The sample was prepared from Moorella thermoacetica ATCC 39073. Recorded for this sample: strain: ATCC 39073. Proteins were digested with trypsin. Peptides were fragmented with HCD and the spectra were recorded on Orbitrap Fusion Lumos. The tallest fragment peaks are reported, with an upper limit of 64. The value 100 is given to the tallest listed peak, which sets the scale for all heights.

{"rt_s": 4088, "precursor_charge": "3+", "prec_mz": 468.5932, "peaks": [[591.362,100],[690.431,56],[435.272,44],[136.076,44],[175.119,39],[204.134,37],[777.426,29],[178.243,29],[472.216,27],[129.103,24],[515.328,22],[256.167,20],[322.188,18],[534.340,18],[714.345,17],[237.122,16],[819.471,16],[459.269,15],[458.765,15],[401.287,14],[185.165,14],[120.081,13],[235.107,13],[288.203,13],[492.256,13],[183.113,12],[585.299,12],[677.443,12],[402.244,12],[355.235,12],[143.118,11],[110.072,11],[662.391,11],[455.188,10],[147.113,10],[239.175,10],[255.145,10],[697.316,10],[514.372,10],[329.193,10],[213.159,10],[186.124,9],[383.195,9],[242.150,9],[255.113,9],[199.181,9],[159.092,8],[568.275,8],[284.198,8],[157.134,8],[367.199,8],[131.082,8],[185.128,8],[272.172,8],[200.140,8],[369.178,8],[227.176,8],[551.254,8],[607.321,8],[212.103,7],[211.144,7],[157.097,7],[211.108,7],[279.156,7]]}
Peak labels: 591.362 y5+, 690.431 y6+, 435.272 y3+, 175.119 y1+, 472.216 b4+, 256.167 VGV internal, 322.188 y2+, 534.340 y4+, 714.345 b6+, 819.471 y7+, 120.081 F immonium, 585.299 b5+, 455.188 b4-NH3+, 697.316 b6-NH3+, 568.275 b5-NH3+
Candidate: DKNNLEVGVLFR
Confidence in the match: 99%
Modified residues: none | Elemental formula: C62H102N18O19 | Precursor error: +0.6 ppm | Intensity explained: 40% | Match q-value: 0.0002 | Measured neutral mass: 1402.758 Da